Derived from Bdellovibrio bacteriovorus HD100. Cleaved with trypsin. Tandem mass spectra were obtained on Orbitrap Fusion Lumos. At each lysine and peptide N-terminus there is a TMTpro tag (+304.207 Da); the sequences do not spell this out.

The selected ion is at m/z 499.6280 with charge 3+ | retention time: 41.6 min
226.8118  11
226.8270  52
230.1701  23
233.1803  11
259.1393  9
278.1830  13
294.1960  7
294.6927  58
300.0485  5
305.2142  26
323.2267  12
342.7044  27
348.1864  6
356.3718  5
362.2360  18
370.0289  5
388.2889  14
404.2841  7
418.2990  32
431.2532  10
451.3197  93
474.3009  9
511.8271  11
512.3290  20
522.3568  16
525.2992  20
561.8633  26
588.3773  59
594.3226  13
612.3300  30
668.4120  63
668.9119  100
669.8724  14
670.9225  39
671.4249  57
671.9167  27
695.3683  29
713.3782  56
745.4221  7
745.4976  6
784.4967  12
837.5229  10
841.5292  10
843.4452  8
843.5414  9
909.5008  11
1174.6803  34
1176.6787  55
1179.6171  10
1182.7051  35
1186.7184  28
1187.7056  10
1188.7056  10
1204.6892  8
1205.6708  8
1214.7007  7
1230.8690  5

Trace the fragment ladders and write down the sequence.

Taking the precursor at m/z 499.6280 with its charge of 3+, we get a neutral mass of 1495.862 Da.

Here is the y series, read from the C-terminus and starting from water plus a proton (19.018):
y1 451.3197: +432.3019 = K(+304.21)
y2 588.3773: +137.0576 = H
y4 784.4967: +196.1194 = a gap, perhaps P + V
Step from the last y ion to MH+: 712.37 = unidentified residues

b ladder as read from the N-terminus, with a proton (1.007) as the base:
b1 362.2360: +361.2287 = G with the terminal +304.21
b2 525.2992: +163.0632 = Y
b3 612.3300: +87.0308 = S
b4 713.3782: +101.0482 = T
b6 909.5008: +196.1226 = a gap, perhaps P + V
From the last b ion to the whole peptide (MH+ - H2O): 569.36 = a gap, perhaps H + K(+304.21)

The steps fix GYST[196.1226 Da]HK, where a mass stands for residues that they leave open.

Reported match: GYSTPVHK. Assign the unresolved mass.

PV weighs 196.121, for the gap of 196.1226.
Whole peptide: calculated 1495.864 Da, measured 1495.862.

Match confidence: 99%
Annotated peaks: 451.32 y1+ | 588.38 y2+ | 294.69 y2++ | 713.38 b4+ | 612.33 b3+ | 695.37 b4-H2O+ | 305.21 whole tag | 525.30 b2+ | 362.24 b1+ | 594.32 b3-H2O+ | 784.50 y4+ | 909.50 b6+